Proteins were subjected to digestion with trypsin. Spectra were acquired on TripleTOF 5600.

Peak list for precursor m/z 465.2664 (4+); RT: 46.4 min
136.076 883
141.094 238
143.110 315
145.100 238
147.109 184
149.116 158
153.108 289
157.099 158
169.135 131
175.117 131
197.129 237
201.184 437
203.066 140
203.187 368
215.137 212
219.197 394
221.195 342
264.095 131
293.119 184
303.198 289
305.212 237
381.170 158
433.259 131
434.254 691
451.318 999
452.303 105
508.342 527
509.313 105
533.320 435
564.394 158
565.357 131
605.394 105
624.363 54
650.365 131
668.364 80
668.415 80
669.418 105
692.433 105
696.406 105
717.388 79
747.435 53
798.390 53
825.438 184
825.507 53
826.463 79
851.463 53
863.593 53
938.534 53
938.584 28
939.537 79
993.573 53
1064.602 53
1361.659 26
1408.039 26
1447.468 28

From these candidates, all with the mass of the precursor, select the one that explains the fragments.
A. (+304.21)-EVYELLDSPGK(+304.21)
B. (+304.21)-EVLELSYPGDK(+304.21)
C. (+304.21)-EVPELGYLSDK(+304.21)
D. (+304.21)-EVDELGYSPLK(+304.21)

Choice A, (+304.21)-EVYELLDSPGK(+304.21).

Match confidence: 99%
Peak annotations: 451.318 y1 +K(+304.21), 508.342 y2 +G, 605.394 y3 +P, 303.198 y3++, 692.433 y4 +S, 434.254 b1 +(+304.21)-E, 533.320 b2 +V, 825.438 b4 +YE, 136.076 imm(Y), 305.212 cleaved tag